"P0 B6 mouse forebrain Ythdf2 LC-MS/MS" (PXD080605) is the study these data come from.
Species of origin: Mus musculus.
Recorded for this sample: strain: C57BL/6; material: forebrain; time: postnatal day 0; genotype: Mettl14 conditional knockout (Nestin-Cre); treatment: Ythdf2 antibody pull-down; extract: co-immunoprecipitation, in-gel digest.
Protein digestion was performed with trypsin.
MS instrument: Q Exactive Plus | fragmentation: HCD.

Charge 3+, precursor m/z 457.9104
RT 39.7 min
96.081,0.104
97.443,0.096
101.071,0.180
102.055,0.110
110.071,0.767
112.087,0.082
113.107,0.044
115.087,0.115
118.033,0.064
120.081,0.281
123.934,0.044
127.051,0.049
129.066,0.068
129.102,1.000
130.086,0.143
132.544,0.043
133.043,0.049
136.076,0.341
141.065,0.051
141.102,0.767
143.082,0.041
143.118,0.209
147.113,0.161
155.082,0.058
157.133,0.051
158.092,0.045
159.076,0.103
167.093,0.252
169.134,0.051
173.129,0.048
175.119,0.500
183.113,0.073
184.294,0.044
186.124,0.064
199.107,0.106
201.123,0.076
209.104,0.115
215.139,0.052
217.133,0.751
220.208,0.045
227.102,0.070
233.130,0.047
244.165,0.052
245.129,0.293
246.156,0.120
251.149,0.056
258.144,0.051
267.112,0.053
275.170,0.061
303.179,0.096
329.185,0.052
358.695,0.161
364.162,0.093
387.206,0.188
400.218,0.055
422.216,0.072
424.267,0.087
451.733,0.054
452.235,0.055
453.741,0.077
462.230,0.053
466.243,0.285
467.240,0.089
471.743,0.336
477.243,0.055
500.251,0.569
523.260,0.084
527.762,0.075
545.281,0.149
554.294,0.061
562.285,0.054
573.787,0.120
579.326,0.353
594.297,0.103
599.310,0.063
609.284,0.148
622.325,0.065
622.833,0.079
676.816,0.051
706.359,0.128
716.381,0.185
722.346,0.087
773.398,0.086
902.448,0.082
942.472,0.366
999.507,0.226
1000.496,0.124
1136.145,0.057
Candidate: KPFPE(+57.02)HLYQR, probability 55% / KPFPEH(+57.02)LYQR, probability 20% / none of these, probability 25%
Localization is not certain.
Identified fragments (best match): 175.119 is y1+ | 303.179 is y2+ | 466.243 is y3+ | 579.326 is y4+ | 716.381 is y5+ | 358.695 is y5++ | 902.448 is y6+ | 451.733 is y6++ | 999.507 is y7+ | 500.251 is y7++ | 573.787 is y8++ | 622.325 is y9++ | 453.741 is b7++ | 599.310 is b9++ | 158.092 is y1-NH3+ | 452.235 is prec-NH3+++ | 101.071 is imm. Q | 110.071 is imm. H | 112.087 is imm. R-NH3 | 120.081 is imm. F | 136.076 is imm. Y